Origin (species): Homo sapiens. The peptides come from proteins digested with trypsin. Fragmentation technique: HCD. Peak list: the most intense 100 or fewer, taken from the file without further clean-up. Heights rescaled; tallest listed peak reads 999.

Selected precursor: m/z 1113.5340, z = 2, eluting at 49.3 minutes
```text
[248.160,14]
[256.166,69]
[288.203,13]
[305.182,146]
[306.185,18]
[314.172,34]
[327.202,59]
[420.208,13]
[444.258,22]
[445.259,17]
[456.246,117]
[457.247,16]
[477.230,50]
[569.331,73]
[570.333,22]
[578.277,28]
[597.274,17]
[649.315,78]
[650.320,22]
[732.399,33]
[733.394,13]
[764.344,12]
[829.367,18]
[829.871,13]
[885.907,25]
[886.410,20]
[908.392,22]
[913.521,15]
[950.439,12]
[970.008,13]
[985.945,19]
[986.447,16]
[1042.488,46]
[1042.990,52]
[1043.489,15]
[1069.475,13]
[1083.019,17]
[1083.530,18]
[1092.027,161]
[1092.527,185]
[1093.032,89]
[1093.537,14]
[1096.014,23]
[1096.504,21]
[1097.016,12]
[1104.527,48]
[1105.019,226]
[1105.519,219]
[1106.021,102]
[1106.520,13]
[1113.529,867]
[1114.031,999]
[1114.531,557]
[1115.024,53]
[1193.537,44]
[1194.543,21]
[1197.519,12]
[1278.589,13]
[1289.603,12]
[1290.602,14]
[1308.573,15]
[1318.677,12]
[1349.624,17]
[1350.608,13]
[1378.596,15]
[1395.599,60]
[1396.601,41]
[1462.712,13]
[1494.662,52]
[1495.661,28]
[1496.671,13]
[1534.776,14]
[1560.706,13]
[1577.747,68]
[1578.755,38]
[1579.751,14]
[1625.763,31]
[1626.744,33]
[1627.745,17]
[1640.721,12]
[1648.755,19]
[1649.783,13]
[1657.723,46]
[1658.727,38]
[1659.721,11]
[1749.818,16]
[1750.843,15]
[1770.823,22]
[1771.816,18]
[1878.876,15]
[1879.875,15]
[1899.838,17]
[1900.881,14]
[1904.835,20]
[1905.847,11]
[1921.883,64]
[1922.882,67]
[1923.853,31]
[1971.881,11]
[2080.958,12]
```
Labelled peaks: {"1114.031": "precursor(2+) iso1", "1113.529": "precursor(2+)", "1114.531": "precursor(2+) iso2", "1105.019": "precursor-17(2+)", "1105.519": "precursor-17(2+) iso1", "305.182": "y3", "456.246": "b4", "1106.021": "precursor-17(2+) iso2", "649.315": "y7", "569.331": "b5", "256.166": "b2", "1577.747": "b14", "1922.882": "b18 iso1", "1921.883": "b18", "1395.599": "y14", "327.202": "b3", "1115.024": "precursor(2+) iso3", "1042.990": "y20(2+) iso1", "1494.662": "y15", "477.230": "y5", "1104.527": "precursor-18(2+)", "1042.488": "y20(2+)", "1657.723": "y16", "1193.537": "y12", "1396.601": "y14 iso1", "1578.755": "b14 iso1", "1658.727": "y16 iso1", "314.172": "internal-LAE", "732.399": "b6", "1495.661": "y15 iso1", "578.277": "y6", "885.907": "y17(2+)", "1770.823": "y17", "908.392": "y10", "650.320": "y7 iso1", "570.333": "b5 iso1", "1194.543": "y12 iso1", "886.410": "y17(2+) iso1", "1904.835": "b18-17", "985.945": "y19(2+)", "1648.755": "b15", "829.367": "y16(2+)", "1771.816": "y17 iso1", "306.185": "y3 iso1", "597.274": "y12(2+)", "1899.838": "y18", "986.447": "y19(2+) iso1", "1749.818": "b16", "457.247": "b4 iso1", "1043.489": "y20(2+) iso2", "1308.573": "y13", "1378.596": "y14-17", "248.160": "y2", "1579.751": "b14 iso2", "1496.671": "y15 iso2", "420.208": "y4", "1560.706": "b14-17", "1462.712": "b13", "1106.520": "precursor-17(2+) iso3", "829.871": "y16(2+) iso1", "950.439": "y18(2+)", "1318.677": "b11", "1640.721": "y16-17", "764.344": "y8", "1905.847": "b18-17 iso1", "1659.721": "y16 iso2"}
Potential peptides:
  [Carbamyl]-VLAELYVSDREGSDATGDGTK [99%]
PTMs: carbamylation on the N-terminus
Elemental formula: C92H148N26O38
Error: +3.9 ppm
Bonds covered: 17 of 20
Species: Homo sapiens
Neutral mass: 2225.053 Da